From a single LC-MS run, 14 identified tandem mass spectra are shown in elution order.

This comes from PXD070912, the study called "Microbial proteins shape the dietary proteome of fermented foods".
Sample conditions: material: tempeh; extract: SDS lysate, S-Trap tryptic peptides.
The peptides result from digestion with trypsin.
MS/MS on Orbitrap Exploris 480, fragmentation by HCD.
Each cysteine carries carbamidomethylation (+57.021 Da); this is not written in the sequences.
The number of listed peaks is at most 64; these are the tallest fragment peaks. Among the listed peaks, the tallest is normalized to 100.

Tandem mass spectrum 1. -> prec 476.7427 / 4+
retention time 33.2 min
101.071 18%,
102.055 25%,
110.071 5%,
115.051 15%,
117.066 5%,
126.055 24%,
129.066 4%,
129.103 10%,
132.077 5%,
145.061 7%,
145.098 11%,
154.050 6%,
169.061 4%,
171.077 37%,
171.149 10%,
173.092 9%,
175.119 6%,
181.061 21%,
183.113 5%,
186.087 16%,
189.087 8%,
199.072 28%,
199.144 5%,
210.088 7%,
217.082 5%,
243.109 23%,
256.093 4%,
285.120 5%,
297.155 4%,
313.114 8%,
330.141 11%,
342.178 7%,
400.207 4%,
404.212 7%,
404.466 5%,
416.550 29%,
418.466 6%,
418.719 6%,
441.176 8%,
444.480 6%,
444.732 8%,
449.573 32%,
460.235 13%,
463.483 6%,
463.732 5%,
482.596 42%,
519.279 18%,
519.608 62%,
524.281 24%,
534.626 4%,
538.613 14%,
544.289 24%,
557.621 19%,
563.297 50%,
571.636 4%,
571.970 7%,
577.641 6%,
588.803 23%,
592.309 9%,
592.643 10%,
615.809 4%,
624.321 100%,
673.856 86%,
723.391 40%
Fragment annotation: 175.119 = y1 +R, 460.235 = y8^2, 524.281 = y9^2 +K, 588.803 = y10^2 +E, 624.321 = y11^2 +A, 416.550 = y11^3, 673.856 = y12^2 +V, 449.573 = y12^3, 723.391 = y13^2 +V, 482.596 = y13^3, 544.289 = y15^3 +GQ, 563.297 = y16^3 +G, 592.309 = y17^3 +S, 444.480 = y17^4, 217.082 = b2 +ES, 400.207 = b12^3, 615.809 = y11-17^2, 199.072 = b2-18, 256.093 = b3-18, 313.114 = b4-18, 441.176 = b5-18, 102.055 = a1, 189.087 = a2, 115.051 = int(GG), 117.066 = int(SG-28), 145.061 = int(SG), 145.098 = int(TA-28), 171.149 = int(VV-28), 173.092 = int(TA), 186.087 = int(GQ), 199.144 = int(VV), 243.109 = int(GGQ), 330.141 = int(SGGQ), 342.178 = int(GGQV), 101.071 = Imm-Q, 444.732 = y17^4 M+1, 592.643 = y17^3 M+1
Peptide call: ESGGQVVAEKGRETETAR 99%
Neutral mass: 1902.942 Da | Order not shown by the fragments: G4-Q5, G11-R12, E13-A17

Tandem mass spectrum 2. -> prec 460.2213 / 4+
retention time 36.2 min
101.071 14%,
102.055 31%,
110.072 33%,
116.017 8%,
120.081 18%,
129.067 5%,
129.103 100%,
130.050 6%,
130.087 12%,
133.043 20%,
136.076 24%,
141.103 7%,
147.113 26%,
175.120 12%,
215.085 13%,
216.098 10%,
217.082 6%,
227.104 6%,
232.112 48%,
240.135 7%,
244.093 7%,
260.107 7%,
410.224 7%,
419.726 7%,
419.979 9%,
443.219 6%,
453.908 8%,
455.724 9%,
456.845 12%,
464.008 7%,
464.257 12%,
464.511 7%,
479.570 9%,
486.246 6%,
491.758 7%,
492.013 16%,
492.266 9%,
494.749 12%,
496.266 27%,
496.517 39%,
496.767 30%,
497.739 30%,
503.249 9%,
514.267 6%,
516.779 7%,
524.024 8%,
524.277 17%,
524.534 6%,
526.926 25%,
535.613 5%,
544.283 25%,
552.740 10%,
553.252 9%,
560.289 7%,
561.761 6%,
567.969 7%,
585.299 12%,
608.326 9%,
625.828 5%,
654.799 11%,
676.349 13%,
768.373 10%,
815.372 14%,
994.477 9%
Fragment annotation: 147.113 = y1 +K, 768.373 = y6, 994.477 = y8 +PE, 497.739 = y8^2, 561.761 = y10^2 +GA, 654.799 = y12^2 +GE, 479.570 = y13^3 +K, 503.249 = y14^3 +A, 526.926 = y15^3 +A, 260.107 = b2 +CV, 129.103 = y1-18, 130.087 = y1-17, 553.252 = y10-17^2, 133.043 = a1, 232.112 = a2, 455.724 = precursor-18^4, 244.093 = int(GEG), 102.055 = Imm-E, 120.081 = Imm-F
Peptide call: CVAAKGEGAPECDKFAK 99%
Neutral mass: 1836.856 Da | Order not shown by the fragments: C1-V2, G6-E7, G8-A9, P10-E11, C12-A16

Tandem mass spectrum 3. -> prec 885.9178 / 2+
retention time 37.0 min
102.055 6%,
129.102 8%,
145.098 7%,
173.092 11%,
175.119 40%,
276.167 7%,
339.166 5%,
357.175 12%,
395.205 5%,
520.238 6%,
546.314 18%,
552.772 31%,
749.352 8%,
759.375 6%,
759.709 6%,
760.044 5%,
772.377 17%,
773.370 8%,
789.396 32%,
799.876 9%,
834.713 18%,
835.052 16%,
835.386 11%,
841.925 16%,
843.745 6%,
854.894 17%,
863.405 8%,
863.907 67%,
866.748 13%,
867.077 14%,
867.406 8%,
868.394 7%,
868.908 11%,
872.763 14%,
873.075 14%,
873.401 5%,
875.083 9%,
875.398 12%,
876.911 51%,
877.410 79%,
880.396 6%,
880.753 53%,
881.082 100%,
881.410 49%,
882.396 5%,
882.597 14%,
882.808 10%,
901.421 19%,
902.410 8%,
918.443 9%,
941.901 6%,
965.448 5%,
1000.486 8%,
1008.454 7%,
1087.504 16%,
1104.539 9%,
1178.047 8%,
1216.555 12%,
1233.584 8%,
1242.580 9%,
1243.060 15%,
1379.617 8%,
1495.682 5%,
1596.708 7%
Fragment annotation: 175.119 = y1 +R, 276.167 = y2 +T, 546.314 = y4 +NR, 789.396 = y7 +GGE, 918.443 = y8 +E, 1104.539 = y10 +SV, 552.772 = y10^2, 1233.584 = y11 +E, 749.352 = y13^2 +TY, 799.876 = y14^2 +T, 835.386 = y15^2 +A, 173.092 = b2 +TA, 1495.682 = b14, 1596.708 = b15 +T, 772.377 = y7-17, 901.421 = y8-17, 1000.486 = y9-17, 1087.504 = y10-17, 1216.555 = y11-17, 1379.617 = y12-17, 357.175 = b4-18, 520.238 = b5-18, 145.098 = a2, 876.911 = precursor-18^2, 877.410 = precursor-17^2, 102.055 = Imm-E
Peptide call: TATTYESVEGGENRTR 99%
Neutral mass: 1769.821 Da | Order not shown by the fragments: T4-Y5, S7-V8, G10-E12, N13-R14

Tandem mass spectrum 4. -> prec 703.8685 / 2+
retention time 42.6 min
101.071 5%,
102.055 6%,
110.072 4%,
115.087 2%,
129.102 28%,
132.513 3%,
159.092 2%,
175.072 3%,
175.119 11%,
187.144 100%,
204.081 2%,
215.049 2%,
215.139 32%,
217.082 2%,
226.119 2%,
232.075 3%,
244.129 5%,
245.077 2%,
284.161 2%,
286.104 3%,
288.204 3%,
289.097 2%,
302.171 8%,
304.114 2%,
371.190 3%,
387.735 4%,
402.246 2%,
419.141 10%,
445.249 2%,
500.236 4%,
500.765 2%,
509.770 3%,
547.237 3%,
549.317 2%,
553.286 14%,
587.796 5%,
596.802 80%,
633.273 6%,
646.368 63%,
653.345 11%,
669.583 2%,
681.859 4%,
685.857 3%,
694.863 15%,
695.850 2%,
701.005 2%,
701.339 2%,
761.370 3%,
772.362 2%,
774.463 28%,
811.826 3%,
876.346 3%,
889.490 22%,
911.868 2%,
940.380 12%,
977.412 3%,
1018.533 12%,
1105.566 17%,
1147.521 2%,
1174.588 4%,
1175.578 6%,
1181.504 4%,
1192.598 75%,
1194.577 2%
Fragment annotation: 175.119 = y1 +R, 288.204 = y2 +L, 402.246 = y3 +N, 549.317 = y4 +F, 646.368 = y5 +P, 774.463 = y6 +K, 387.735 = y6^2, 889.490 = y7 +D, 445.249 = y7^2, 1018.533 = y8 +E, 509.770 = y8^2, 1105.566 = y9 +S, 553.286 = y9^2, 1192.598 = y10 +S, 596.802 = y10^2, 653.345 = y11^2 +I, 215.139 = b2 +TI, 302.171 = b3 +S, 633.273 = b6 +SED, 761.370 = b7 +K, 500.765 = y8-18^2, 1174.588 = y10-18, 1175.578 = y10-17, 587.796 = y10-18^2, 284.161 = b3-18, 371.190 = b4-18, 500.236 = b5-18, 187.144 = a2, 694.863 = precursor-18^2, 175.072 = int(SS), 217.082 = int(SE), 244.129 = int(DK), 245.077 = int(ED), 286.104 = int(SSE-18), 304.114 = int(SSE), 419.141 = int(SSED), 102.055 = Imm-E
Peptide call: TISSEDKPFNLR 99%
Neutral mass: 1405.722 Da | Order not shown by the fragments: none

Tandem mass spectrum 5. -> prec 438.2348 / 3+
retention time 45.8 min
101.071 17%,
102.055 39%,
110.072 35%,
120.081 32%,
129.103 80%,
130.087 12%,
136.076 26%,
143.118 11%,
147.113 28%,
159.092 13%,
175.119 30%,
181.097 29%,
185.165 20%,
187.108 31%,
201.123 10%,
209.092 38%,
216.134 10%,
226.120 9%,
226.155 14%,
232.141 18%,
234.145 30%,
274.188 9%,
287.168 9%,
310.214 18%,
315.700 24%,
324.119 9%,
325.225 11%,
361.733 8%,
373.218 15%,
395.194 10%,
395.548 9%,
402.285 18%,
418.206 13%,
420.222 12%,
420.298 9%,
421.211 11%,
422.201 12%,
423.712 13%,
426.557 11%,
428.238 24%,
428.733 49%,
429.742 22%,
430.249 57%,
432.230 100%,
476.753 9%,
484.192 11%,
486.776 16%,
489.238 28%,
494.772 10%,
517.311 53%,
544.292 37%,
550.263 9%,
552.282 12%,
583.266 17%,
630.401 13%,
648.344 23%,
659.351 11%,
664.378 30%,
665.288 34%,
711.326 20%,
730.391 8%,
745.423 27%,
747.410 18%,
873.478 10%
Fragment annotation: 175.119 = y1 +R, 274.188 = y2 +V, 402.285 = y3 +K, 517.311 = y4 +D, 630.401 = y5 +I, 315.700 = y5^2, 745.423 = y6 +D, 373.218 = y6^2, 873.478 = y7 +Q, 486.776 = y8^2 +V, 544.292 = y9^2 +D, 395.548 = y10^3 +P, 226.120 = b2 +QP, 428.238 = y7-18^2, 428.733 = y7-17^2, 209.092 = b2-17, 324.119 = b3-17, 422.201 = b4-18, 550.263 = b5-18, 665.288 = b6-18, 101.071 = a1, 432.230 = precursor-18^3
Peptide call: QPDVQDIDKVR 99%
Neutral mass: 1311.683 Da | Order not shown by the fragments: none

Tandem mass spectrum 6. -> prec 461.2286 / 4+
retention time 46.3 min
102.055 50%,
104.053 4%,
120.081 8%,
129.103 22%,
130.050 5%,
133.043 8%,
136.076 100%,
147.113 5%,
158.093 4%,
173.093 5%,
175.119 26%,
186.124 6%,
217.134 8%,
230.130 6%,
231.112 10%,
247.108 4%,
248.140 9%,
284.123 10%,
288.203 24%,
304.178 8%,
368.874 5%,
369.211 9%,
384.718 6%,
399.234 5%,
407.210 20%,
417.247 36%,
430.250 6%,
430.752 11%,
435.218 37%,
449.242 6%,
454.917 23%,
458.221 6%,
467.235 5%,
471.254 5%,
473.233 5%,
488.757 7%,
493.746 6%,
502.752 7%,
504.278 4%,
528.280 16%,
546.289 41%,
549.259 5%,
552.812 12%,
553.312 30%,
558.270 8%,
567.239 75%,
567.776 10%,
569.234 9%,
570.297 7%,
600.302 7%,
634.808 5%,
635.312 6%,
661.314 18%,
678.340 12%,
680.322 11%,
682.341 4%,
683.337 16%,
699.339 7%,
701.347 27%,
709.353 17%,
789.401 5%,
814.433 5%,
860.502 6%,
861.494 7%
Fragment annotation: 175.119 = y1 +R, 288.203 = y2 +L, 417.247 = y3 +E, 546.289 = y4 +E, 709.353 = y5 +Y, 304.178 = b2 +RF, 435.218 = b3 +M, 661.314 = b5 +PE, 467.235 = b8^2 +KGS, 502.752 = b9^2 +A, 158.093 = y1-17, 399.234 = y3-18, 528.280 = y4-18, 493.746 = b9-18^2, 558.270 = b10-18^2, 186.124 = int(KG), 102.055 = Imm-E, 104.053 = Imm-M, 120.081 = Imm-F, 136.076 = Imm-Y
Peptide call: RFMPEKGSAEYEELR 99%
Neutral mass: 1840.885 Da | Order not shown by the fragments: R1-F2, P4-E5, K6-S8

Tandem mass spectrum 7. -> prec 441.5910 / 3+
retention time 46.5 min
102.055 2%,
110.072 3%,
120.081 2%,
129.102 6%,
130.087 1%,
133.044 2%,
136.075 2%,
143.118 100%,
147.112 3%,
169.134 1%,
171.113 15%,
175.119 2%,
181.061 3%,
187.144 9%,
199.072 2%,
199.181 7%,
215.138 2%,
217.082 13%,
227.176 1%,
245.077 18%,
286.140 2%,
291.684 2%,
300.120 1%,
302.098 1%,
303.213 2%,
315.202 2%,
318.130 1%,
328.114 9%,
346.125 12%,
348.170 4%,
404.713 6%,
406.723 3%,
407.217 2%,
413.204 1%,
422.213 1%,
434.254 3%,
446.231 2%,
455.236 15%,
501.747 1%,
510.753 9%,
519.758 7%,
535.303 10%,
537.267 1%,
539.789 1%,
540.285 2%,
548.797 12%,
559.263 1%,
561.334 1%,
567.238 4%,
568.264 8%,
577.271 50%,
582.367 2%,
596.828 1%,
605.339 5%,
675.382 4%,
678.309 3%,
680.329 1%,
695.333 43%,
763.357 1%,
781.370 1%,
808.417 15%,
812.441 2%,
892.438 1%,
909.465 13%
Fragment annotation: 175.119 = y1 +R, 561.334 = y5, 675.382 = y6 +N, 812.441 = y7 +H, 406.723 = y7^2, 548.797 = y11^2, 605.339 = y12^2 +L, 227.176 = b2 +LL, 539.789 = y11-18^2, 540.285 = y11-17^2, 596.828 = y12-17^2, 199.181 = a2, 110.072 = Imm-H
Peptide call: LLGGGLHNSTVVR 90%
Neutral mass: 1321.751 Da | Order not shown by the fragments: G3-L6, S9-V12

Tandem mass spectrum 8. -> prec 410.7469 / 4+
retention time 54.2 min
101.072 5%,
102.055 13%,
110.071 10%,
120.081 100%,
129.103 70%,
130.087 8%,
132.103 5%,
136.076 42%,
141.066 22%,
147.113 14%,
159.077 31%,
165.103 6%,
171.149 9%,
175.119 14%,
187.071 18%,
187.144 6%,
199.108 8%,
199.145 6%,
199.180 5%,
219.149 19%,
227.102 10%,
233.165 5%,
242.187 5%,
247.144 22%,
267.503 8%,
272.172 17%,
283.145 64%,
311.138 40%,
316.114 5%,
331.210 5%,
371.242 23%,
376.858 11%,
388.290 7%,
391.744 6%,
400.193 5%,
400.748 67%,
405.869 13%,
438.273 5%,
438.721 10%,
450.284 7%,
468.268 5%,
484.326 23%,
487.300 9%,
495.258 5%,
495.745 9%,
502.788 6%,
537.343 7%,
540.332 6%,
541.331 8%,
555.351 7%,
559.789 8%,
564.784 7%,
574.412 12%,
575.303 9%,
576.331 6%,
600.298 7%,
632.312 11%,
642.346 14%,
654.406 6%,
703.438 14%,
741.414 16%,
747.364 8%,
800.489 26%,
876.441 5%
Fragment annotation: 147.113 = y1 +K, 388.290 = y3 +LK, 703.438 = y6 +ESV, 800.489 = y7 +P, 400.748 = y7^2, 267.503 = y7^3, 450.284 = y8^2 +V, 187.071 = b2 +GE, 316.114 = b3 +E, 642.346 = b6 +VKV, 741.414 = b7 +V, 129.103 = y1-18, 130.087 = y1-17, 391.744 = y7-18^2, 159.077 = a2, 102.055 = Imm-E
Peptide call: GEEVKVVVPESVLKK 99%
Neutral mass: 1638.958 Da | Order not shown by the fragments: G1-E2, V4-V6, E10-V12, L13-K14

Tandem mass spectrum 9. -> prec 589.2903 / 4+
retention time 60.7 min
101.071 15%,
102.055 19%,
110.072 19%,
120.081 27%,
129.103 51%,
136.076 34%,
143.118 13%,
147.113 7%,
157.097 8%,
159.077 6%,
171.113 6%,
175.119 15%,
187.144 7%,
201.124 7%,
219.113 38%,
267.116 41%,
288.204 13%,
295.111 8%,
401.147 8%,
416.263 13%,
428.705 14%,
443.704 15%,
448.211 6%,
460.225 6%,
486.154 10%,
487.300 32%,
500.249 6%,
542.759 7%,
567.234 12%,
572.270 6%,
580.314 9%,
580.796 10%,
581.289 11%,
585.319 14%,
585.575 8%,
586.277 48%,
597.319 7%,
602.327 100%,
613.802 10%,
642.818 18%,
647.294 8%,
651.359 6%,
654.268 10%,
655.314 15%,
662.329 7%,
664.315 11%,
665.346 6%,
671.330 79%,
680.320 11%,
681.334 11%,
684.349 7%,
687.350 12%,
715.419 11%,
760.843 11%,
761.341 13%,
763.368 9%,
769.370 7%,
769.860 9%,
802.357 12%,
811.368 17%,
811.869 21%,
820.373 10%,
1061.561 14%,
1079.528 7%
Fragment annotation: 175.119 = y1 +R, 288.204 = y2 +L, 416.263 = y3 +Q, 487.300 = y4 +A, 602.327 = y5 +D, 1061.561 = y10, 687.350 = y19^3, 295.111 = b2 +YM, 647.294 = b11^2, 820.373 = b15^2, 760.843 = b14-18^2, 761.341 = b14-17^2, 811.368 = b15-18^2, 267.116 = a2, 101.071 = Imm-Q, 110.072 = Imm-H, 136.076 = Imm-Y, 811.869 = b15-18^2 M+1
Peptide call: YMPNHAMTPHISGTTIDAQLR 90%
Neutral mass: 2353.132 Da | Order not shown by the fragments: Y1-M2, P3-I11, S12-T15

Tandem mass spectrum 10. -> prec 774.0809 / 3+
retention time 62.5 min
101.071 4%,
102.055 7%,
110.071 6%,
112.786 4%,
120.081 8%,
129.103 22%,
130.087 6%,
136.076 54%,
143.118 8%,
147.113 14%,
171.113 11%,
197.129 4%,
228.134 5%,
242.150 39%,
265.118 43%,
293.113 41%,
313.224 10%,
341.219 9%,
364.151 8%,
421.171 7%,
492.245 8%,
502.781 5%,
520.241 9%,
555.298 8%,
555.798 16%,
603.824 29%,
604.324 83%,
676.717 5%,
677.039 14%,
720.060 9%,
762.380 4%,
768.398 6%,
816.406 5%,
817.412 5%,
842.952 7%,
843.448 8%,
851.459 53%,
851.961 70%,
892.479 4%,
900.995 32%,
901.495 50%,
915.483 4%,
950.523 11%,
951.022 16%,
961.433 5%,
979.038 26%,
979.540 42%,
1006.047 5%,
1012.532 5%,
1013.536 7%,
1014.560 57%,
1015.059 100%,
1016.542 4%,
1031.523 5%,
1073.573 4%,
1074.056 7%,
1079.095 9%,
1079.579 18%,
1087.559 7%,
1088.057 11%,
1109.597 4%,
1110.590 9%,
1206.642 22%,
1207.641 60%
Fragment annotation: 147.113 = y1 +K, 502.781 = y9^2, 851.459 = y15^2, 900.995 = y16^2 +V, 950.523 = y17^2 +V, 979.038 = y18^2 +G, 1014.560 = y19^2 +A, 293.113 = b2 +YE, 364.151 = b3 +A, 421.171 = b4 +G, 520.241 = b5 +V, 1087.559 = b20^2, 129.103 = y1-18, 130.087 = y1-17, 842.952 = y15-17^2, 892.479 = y16-17^2, 1006.047 = y19-17^2, 265.118 = a2, 492.245 = a5, 768.398 = precursor-17^3, 228.134 = int(AGV), 242.150 = int(AGI), 102.055 = Imm-E, 120.081 = Imm-F, 136.076 = Imm-Y, 843.448 = y15-17^2 M+1, 851.961 = y15^2 M+1, 901.495 = y16^2 M+1, 951.022 = y17^2 M+1, 979.540 = y18^2 M+1, 1015.059 = y19^2 M+1, 1088.057 = b20^2 M+1
Peptide call: YEAGVVPPARFEAPRYEAGIK 90%
Neutral mass: 2319.221 Da | Order not shown by the fragments: Y1-E2, P7-E12, A13-I20

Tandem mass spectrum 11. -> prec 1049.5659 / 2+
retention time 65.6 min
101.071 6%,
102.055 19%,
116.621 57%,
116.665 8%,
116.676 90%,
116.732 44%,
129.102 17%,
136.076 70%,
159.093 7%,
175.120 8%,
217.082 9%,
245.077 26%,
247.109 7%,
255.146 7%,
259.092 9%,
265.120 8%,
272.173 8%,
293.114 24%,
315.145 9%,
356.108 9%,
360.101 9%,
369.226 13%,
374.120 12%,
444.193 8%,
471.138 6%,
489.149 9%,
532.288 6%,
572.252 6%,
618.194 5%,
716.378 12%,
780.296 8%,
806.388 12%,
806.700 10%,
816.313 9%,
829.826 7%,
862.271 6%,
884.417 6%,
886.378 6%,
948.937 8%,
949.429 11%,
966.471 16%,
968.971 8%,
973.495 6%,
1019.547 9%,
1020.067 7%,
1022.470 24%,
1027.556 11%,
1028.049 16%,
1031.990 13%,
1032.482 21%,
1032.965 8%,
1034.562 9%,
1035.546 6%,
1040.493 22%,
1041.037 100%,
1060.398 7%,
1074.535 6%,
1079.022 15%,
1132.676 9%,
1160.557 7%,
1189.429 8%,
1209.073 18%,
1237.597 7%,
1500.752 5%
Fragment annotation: 175.120 = y1 +R, 272.173 = y2 +P, 532.288 = y4 +PY, 966.471 = y8, 1500.752 = y13, 1132.676 = b10, 255.146 = y2-17, 136.076 = Imm-Y
Peptide call: LTLNRNGLHLPSYSPYPR 90%
Neutral mass: 2097.117 Da | Order not shown by the fragments: L1-R5, N6-L10, P11-S14, P15-Y16

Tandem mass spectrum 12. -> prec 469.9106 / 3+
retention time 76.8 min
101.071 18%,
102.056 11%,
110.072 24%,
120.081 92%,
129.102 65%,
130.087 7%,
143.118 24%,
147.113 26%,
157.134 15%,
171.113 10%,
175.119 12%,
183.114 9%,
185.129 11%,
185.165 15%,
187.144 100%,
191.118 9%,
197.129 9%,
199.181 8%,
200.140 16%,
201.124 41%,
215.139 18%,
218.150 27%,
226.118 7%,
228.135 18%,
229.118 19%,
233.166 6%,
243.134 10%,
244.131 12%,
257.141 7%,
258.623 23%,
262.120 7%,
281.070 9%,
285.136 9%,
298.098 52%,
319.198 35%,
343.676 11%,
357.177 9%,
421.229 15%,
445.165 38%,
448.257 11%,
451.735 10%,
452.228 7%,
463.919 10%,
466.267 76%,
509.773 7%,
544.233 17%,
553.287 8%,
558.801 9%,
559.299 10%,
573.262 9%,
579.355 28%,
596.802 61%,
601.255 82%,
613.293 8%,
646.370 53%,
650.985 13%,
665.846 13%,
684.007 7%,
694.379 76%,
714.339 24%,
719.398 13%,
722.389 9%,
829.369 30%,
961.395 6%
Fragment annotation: 147.113 = y1 +K, 218.150 = y2 +A, 319.198 = y3 +T, 466.267 = y4 +F, 579.355 = y5 +I, 694.379 = y6 +D, 298.098 = b2 +CH, 445.165 = b3 +F, 544.233 = b4 +V, 601.255 = b5 +G, 714.339 = b6 +I, 829.369 = b7 +D, 129.102 = y1-18, 130.087 = y1-17, 200.140 = y2-18, 201.124 = y2-17, 448.257 = y4-18, 573.262 = a5, 143.118 = int(GI-28), 171.113 = int(GI), 229.118 = int(ID), 257.141 = int(HF-28), 285.136 = int(HF), 110.072 = Imm-H, 120.081 = Imm-F
Peptide call: CHFVGIDIFTAK 99%
Neutral mass: 1406.710 Da | Order not shown by the fragments: C1-H2

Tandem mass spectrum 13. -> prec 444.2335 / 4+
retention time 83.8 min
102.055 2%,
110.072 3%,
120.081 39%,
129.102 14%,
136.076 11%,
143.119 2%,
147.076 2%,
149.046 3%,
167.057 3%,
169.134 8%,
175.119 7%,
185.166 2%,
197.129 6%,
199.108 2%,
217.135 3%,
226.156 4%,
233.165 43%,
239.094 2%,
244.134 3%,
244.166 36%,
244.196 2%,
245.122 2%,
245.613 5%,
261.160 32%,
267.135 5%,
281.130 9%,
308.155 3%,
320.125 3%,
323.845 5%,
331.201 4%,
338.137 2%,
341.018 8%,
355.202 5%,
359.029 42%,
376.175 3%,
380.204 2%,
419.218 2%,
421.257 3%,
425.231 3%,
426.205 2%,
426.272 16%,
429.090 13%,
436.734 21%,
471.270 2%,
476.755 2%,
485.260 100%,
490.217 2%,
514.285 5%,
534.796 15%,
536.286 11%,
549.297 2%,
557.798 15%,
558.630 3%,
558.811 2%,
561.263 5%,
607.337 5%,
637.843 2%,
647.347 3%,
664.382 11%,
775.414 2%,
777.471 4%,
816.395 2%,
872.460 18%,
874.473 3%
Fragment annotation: 175.119 = y1 +R, 421.257 = y3 +VF, 536.286 = y4 +D, 664.382 = y5 +K, 777.471 = y6 +I, 514.285 = y8^2 +SY, 557.798 = y9^2 +S, 607.337 = y10^2 +V, 376.175 = b3 +THH, 490.217 = b4 +N, 245.613 = b4^2, 561.263 = b5 +A, 281.130 = b5^2, 647.347 = y5-17, 549.297 = y9-17^2, 816.395 = b8-18, 320.125 = int(SSY-18), 338.137 = int(SSY), 110.072 = Imm-H, 120.081 = Imm-F, 136.076 = Imm-Y
Peptide call: THHNAVSSYIKDVFR 99%
Neutral mass: 1772.905 Da | Order not shown by the fragments: T1-H3, S8-Y9, V13-F14

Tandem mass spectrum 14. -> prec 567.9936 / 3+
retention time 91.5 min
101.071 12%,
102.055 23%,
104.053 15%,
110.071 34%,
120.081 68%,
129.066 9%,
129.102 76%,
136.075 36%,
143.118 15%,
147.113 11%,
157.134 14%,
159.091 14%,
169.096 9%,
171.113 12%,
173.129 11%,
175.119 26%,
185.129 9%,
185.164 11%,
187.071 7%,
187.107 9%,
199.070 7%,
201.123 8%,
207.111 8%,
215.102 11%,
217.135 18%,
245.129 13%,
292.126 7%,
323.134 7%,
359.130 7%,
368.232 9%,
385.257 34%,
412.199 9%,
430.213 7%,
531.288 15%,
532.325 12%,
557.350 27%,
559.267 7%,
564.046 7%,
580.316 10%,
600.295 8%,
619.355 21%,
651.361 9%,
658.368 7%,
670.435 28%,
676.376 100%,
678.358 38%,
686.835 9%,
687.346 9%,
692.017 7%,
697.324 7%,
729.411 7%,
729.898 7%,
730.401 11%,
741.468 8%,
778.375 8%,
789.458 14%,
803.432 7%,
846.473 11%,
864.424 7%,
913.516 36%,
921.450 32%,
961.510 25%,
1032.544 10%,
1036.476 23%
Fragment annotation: 175.119 = y1 +R, 385.257 = y3 +PI, 532.325 = y4 +F, 619.355 = y5 +S, 676.376 = y6 +G, 789.458 = y7 +L, 846.473 = y8 +G, 961.510 = y9 +D, 1032.544 = y10 +A, 557.350 = b5, 670.435 = b6 +I, 741.468 = b7 +A, 913.516 = b9 +DG, 368.232 = y3-17, 658.368 = y6-18, 143.118 = int(GL-28), 157.134 = int(LA-28), 171.113 = int(GL), 185.129 = int(LA), 187.071 = int(AD), 217.135 = int(IM-28), 245.129 = int(IM), 292.126 = int(GSF), 104.053 = Imm-M, 120.081 = Imm-F
Peptide call: KIMLAIADGLGSFPIR 99%
Neutral mass: 1700.959 Da | Order not shown by the fragments: K1-A5, P14-I15